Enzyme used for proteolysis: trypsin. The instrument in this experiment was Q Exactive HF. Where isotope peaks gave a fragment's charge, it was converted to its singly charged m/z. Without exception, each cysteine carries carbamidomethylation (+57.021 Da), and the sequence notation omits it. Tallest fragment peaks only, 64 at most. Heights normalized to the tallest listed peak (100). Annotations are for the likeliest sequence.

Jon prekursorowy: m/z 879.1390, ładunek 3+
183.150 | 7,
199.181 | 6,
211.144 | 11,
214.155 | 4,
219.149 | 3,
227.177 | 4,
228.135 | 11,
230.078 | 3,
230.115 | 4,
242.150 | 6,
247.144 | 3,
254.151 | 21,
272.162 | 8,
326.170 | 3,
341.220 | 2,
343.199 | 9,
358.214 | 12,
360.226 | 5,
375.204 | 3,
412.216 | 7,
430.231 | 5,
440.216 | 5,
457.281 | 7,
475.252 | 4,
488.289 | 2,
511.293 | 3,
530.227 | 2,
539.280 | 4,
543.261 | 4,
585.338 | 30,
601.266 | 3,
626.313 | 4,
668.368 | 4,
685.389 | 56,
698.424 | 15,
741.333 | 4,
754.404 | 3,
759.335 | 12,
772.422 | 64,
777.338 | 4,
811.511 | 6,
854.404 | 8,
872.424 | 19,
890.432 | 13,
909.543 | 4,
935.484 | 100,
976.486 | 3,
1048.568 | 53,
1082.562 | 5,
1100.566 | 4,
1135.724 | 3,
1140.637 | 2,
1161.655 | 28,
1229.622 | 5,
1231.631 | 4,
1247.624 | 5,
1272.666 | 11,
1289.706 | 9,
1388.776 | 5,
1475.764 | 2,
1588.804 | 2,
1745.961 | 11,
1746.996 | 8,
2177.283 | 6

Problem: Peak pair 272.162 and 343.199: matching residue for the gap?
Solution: The residue mass of alanine (A) is 71.037, which matches the gap of 71.037.

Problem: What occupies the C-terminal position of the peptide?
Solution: Residue: lysine (K).

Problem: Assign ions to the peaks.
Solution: IP-CO internal (183.150), LL-CO internal (199.181), IP internal (211.144), QL-CO internal (214.155), FV-CO internal (219.149), LL internal (227.177), VQ internal (228.135), DN internal (230.078), QL internal (242.150), FV internal (247.144), b3-H2O+ (254.151), b3+ (272.162), PLD internal (326.170), VQL internal (341.220), b4+ (343.199), PLF internal (358.214), y3+ (360.226), FVQ internal (375.204), b5-H2O+ (412.216), b5+ (430.231), PLDN internal (440.216), PLFV internal (457.281), y4+ (475.252), LFVQ internal (488.289), PLDNV internal (539.280), b6-H2O+ (543.261), PLFVQ internal (585.338), y6-NH3+ (668.368), y6+ (685.389), PLFVQL internal (698.424), y7-H2O+ (754.404), b8-H2O+ (759.335), y7+ (772.422), b8+ (777.338), b9-H2O+ (872.424), b9+ (890.432), y8+ (935.484), y9+ (1048.568), b11-H2O+ (1082.562), b11+ (1100.566), y10+ (1161.655), b12-H2O+ (1229.622), b12+ (1247.624), y11+ (1289.706), y12+ (1388.776)

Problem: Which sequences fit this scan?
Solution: GTIASMDTIPLFVQLLYSPLDNVK 0.99

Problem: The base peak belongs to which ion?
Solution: m/z 935.484 is assigned as y8+, that is, the last 8 residues (YSPLDNVK), charge 1+.

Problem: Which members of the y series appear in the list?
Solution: y3, y4, y6, y7, y8, y9, y10, y11 and y12.

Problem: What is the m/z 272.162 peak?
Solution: The annotation at m/z 272.162 is b3+, which stands for the first 3 residues (GTI), charge 1+.

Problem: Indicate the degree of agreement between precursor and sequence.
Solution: Taking 879.1399 as the calculated m/z, the error equals -1.0 ppm.